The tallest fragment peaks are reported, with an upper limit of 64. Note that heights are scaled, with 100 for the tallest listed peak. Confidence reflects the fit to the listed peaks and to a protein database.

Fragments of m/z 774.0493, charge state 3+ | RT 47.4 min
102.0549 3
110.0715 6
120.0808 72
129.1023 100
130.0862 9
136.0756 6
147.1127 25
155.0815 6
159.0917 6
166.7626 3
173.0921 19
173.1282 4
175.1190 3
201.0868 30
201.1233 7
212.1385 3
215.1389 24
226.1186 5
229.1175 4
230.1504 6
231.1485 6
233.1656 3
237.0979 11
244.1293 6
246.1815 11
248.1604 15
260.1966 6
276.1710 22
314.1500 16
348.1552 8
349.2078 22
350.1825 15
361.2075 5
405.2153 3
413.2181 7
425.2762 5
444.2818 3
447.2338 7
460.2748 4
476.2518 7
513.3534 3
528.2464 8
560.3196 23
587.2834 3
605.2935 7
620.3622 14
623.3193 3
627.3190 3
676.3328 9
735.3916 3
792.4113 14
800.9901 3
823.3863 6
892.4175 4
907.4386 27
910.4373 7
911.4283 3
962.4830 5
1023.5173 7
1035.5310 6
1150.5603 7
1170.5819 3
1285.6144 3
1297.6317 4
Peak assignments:
* 147.1127 = y(1)
* 248.1604 = y(2)
* 349.2078 = y(3)
* 620.3622 = y(6)
* 735.3916 = y(7)
* 792.4113 = y(8)
* 907.4386 = y(9)
* 1035.5310 = y(10)
* 1150.5603 = y(11)
* 1297.6317 = y(12)
* 201.0868 = b(2)
* 348.1552 = b(3)
* 476.2518 = b(4)
* 605.2935 = b(5)
* 676.3328 = b(6)
* 910.4373 = b(8)
* 1023.5173 = b(9)
* 1170.5819 = b(10)
* 1285.6144 = b(11)
* 129.1023 = y(1)-H2O
* 130.0862 = y(1)-NH3
* 230.1504 = y(2)-H2O
* 444.2818 = y(4)-H2O
* 587.2834 = b(5)-H2O
* 892.4175 = b(8)-H2O
* 173.0921 = a(2)
* 173.1282 = int. SL-CO
* 201.1233 = int. SL
* 215.1389 = int. TI
* 244.1293 = int. DK
* 276.1710 = int. FK
* 405.2153 = int. EFK
* 102.0549 = imm E
* 120.0808 = imm F
Assignment: AEFKEAFSLFDKDGDGTITTK [almost certain]
Modifications: none
Chemical formula: C104H158N24O36
Error: -0.4 ppm
Cleavages seen: 16 of 20
Precursor neutral mass: 2319.126 Da

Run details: The sample analysed here came from Homo sapiens. Sample conditions: clinical group: histologically normal; time: adult; material: B cells; extract: basic reversed-phase peptide fractionation; method: basic reversed-phase fractionation, LTQ Orbitrap Velos; fraction: 22. Method used for fragmentation: HCD.